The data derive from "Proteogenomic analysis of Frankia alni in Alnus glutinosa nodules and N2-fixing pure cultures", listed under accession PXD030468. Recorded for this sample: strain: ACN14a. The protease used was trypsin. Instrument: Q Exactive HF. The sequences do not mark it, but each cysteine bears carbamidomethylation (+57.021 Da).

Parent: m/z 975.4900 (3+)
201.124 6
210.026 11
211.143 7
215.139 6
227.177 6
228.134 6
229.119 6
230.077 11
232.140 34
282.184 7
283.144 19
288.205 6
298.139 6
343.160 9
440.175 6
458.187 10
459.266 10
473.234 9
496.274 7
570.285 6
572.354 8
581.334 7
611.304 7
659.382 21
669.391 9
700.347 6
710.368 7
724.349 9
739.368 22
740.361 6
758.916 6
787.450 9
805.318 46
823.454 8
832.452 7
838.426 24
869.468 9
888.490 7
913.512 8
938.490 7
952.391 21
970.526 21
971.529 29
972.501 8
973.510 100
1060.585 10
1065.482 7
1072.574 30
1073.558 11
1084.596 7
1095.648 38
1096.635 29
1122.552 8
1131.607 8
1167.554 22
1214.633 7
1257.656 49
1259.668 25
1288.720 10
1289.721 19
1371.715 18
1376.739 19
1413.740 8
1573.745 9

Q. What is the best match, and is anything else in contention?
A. NDLDPALVDDVIAGCVGQVGEQSLNIGR
Match confidence: 0.99

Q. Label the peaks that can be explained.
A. 230.077: b_2 | 232.140: y_2 | 282.184: int(PAL) | 343.160: b_3 | 440.175: b_4-18 | 458.187: b_4 | 459.266: y_4 | 496.274: int(PALVD) | 572.354: y_5 | 611.304: int(PALVDD) | 659.382: y_6 | 739.368: b_7 | 787.450: y_7 | 838.426: b_8 | 973.510: y_9 | 1072.574: y_10 | 1167.554: b_11 | 1257.656: y_12